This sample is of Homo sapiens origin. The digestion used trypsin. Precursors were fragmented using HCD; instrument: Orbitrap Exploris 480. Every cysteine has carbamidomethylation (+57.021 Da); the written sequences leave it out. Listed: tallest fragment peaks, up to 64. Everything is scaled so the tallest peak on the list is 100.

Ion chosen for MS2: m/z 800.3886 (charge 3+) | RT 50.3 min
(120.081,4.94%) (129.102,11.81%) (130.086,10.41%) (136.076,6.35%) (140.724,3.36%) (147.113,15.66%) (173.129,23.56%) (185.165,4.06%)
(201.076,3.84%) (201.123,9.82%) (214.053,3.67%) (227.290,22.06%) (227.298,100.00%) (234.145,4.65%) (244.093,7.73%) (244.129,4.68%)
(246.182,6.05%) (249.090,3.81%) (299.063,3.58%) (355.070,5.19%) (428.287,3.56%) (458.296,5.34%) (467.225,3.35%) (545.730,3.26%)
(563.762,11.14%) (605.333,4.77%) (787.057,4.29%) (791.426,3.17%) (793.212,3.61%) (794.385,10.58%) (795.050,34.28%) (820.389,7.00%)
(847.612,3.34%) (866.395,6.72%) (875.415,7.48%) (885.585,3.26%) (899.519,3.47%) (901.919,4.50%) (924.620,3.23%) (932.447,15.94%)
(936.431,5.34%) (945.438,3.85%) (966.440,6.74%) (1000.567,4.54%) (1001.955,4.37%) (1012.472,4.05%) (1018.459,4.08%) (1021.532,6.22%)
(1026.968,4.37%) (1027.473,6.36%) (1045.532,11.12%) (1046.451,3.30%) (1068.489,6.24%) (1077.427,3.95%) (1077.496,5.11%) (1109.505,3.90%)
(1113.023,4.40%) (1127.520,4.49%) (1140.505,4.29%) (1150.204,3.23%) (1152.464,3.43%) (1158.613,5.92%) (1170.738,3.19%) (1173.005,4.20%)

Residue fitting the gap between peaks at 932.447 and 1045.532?
gap=113.085; residue=leucine or isoleucine (L/I); residue mass=113.084

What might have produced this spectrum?
1. GEVVRDFEIIDNHDYSYTVK (confidence 99%)

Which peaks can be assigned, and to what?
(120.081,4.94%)[imm. F] (129.102,11.81%)[y1-H2O] (130.086,10.41%)[y1-NH3] (136.076,6.35%)[imm. Y] (140.724,3.36%)[n/a] (147.113,15.66%)[y1] (173.129,23.56%)[n/a] (185.165,4.06%)[n/a]
(201.076,3.84%)[n/a] (201.123,9.82%)[n/a] (214.053,3.67%)[n/a] (227.290,22.06%)[n/a] (227.298,100.00%)[n/a] (234.145,4.65%)[n/a] (244.093,7.73%)[n/a] (244.129,4.68%)[n/a]
(246.182,6.05%)[y2] (249.090,3.81%)[n/a] (299.063,3.58%)[n/a] (355.070,5.19%)[n/a] (428.287,3.56%)[n/a] (458.296,5.34%)[n/a] (467.225,3.35%)[n/a] (545.730,3.26%)[n/a]
(563.762,11.14%)[y9++] (605.333,4.77%)[n/a] (787.057,4.29%)[n/a] (791.426,3.17%)[n/a] (793.212,3.61%)[n/a] (794.385,10.58%)[precursor-H2O+++] (795.050,34.28%)[n/a] (820.389,7.00%)[b14++]
(847.612,3.34%)[n/a] (866.395,6.72%)[n/a] (875.415,7.48%)[y7] (885.585,3.26%)[n/a] (899.519,3.47%)[n/a] (901.919,4.50%)[b15++] (924.620,3.23%)[n/a] (932.447,15.94%)[b8]
(936.431,5.34%)[b16-H2O++] (945.438,3.85%)[b16++] (966.440,6.74%)[n/a] (1000.567,4.54%)[n/a] (1001.955,4.37%)[n/a] (1012.472,4.05%)[y8] (1018.459,4.08%)[b17-NH3++] (1021.532,6.22%)[n/a]
(1026.968,4.37%)[b17++] (1027.473,6.36%)[b17++ isotope] (1045.532,11.12%)[b9] (1046.451,3.30%)[n/a] (1068.489,6.24%)[b18-H2O++] (1077.427,3.95%)[n/a] (1077.496,5.11%)[b18++] (1109.505,3.90%)[n/a]
(1113.023,4.40%)[n/a] (1127.520,4.49%)[n/a] (1140.505,4.29%)[n/a] (1150.204,3.23%)[n/a] (1152.464,3.43%)[n/a] (1158.613,5.92%)[b10] (1170.738,3.19%)[n/a] (1173.005,4.20%)[n/a]

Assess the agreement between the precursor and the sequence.
By calculation the m/z is 800.3886, which means an error of -0.1 ppm.

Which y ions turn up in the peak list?
y1, y2, y7, y8 and y9.

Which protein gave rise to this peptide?
Filamin-C (FLNC, Q14315), residues 912 to 931.